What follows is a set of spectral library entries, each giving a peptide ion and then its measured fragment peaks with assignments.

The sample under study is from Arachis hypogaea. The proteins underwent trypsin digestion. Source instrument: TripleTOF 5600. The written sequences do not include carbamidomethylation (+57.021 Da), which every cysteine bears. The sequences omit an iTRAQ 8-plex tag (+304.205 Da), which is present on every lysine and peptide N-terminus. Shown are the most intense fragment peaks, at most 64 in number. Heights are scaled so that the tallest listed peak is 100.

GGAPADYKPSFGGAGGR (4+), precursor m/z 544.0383
BEGIN PEAKS
'106.066' '28'
'110.072' '21'
'136.078' '57' immonium Y
'138.037' '56'
'139.089' '18'
'140.055' '36'
'141.094' '25'
'143.103' '36'
'145.102' '26'
'147.109' '44'
'157.098' '18'
'158.096' '16'
'159.104' '26'
'169.137' '22'
'175.120' '23' y1
'185.098' '16'
'201.183' '61'
'203.122' '17'
'203.187' '27'
'211.120' '15'
'219.193' '46'
'221.195' '19'
'284.120' '23'
'284.137' '22'
'305.205' '41'
'305.209' '52'
'362.225' '17'
'362.238' '14' b1
'376.243' '67'
'376.264' '16'
'388.286' '19'
'394.227' '16'
'417.212' '15'
'419.252' '58' b2
'434.257' '19'
'451.313' '49'
'461.293' '20'
'462.280' '17'
'462.299' '36' a3
'474.241' '47' y6
'490.269' '23'
'490.288' '77' b3
'510.320' '15'
'547.345' '19'
'564.393' '18'
'601.290' '20'
'621.297' '22'
'621.323' '17' y7
'699.342' '17'
'708.326' '26'
'708.350' '23' y8
'773.396' '41' b6
'782.413' '15'
'782.510' '24'
'805.390' '100' y9
'805.421' '19'
'805.449' '17'
'806.376' '27'
'925.596' '60'
'953.483' '20'
'1085.541' '18'
'1086.705' '78'
'1121.723' '21'
'1368.741' '31'
END PEAKS
Estimated probability: 99%

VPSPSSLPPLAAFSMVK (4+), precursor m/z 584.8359
BEGIN PEAKS
'130.068' '21'
'136.079' '39'
'141.103' '25'
'143.104' '29'
'145.105' '46'
'159.099' '49'
'161.111' '21'
'174.129' '25'
'191.117' '22'
'201.181' '82'
'203.187' '21'
'211.148' '25'
'215.124' '21'
'219.198' '46'
'221.197' '35'
'259.094' '83'
'282.177' '29'
'305.199' '26'
'305.214' '44' whole tag
'308.191' '25'
'308.203' '32'
'376.241' '18'
'376.280' '35' a1
'379.237' '58' int PPLA
'385.201' '28'
'403.244' '36'
'404.270' '86'
'404.285' '100' b1
'405.211' '19'
'418.294' '44'
'419.253' '25'
'420.191' '25'
'450.302' '22'
'451.306' '89'
'451.323' '89' y1
'458.247' '21'
'507.282' '26'
'533.336' '19'
'548.357' '19'
'550.365' '25'
'550.393' '35' y2
'551.281' '21'
'560.370' '19' a3
'570.362' '25' b3-H2O
'588.361' '51' b3
'597.333' '18'
'602.348' '19'
'606.350' '26'
'646.417' '36'
'647.402' '21'
'666.363' '35'
'669.413' '21'
'684.361' '21'
'685.382' '26'
'735.395' '21'
'768.459' '27' y4
'782.513' '22'
'832.464' '24'
'841.480' '32' b6-H2O
'859.479' '21' b6
'915.524' '25' y5
'954.554' '25' b7-H2O
'972.569' '39' b7
'1364.809' '58' y10
END PEAKS
Estimated probability: 99%

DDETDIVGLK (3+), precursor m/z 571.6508
BEGIN PEAKS
'110.073' '37'
'136.077' '36'
'138.039' '19'
'141.093' '13'
'143.100' '12'
'143.116' '11'
'145.101' '19'
'147.108' '10'
'159.107' '9'
'160.083' '8'
'162.098' '8'
'163.098' '13'
'163.113' '8'
'167.088' '9'
'175.120' '12'
'201.183' '62'
'203.182' '10'
'205.192' '13'
'219.195' '38'
'221.199' '9'
'259.094' '9'
'290.154' '9'
'305.204' '13'
'305.209' '9' whole tag
'305.224' '9'
'323.223' '20'
'376.252' '8'
'418.296' '9'
'420.222' '8'
'420.238' '21' b1
'434.254' '13'
'435.251' '11'
'440.278' '10'
'444.287' '7'
'451.316' '100' y1
'452.332' '11'
'461.291' '8'
'519.320' '11'
'535.269' '38' b2
'547.349' '13'
'548.384' '10'
'552.357' '7'
'563.325' '8'
'564.385' '9'
'564.411' '16' y2
'566.361' '8'
'580.357' '10'
'616.352' '9'
'621.414' '54' y3
'621.437' '29'
'664.299' '16' b3
'707.353' '14'
'733.429' '10'
'810.384' '8'
'862.376' '11' b5-H2O
'880.350' '50'
'880.376' '84' b5
'880.399' '53'
'894.429' '8'
'915.393' '10'
'993.455' '26'
'993.476' '13' b6
'1142.628' '16'
'1149.554' '13' b8
END PEAKS
Estimated probability: 99%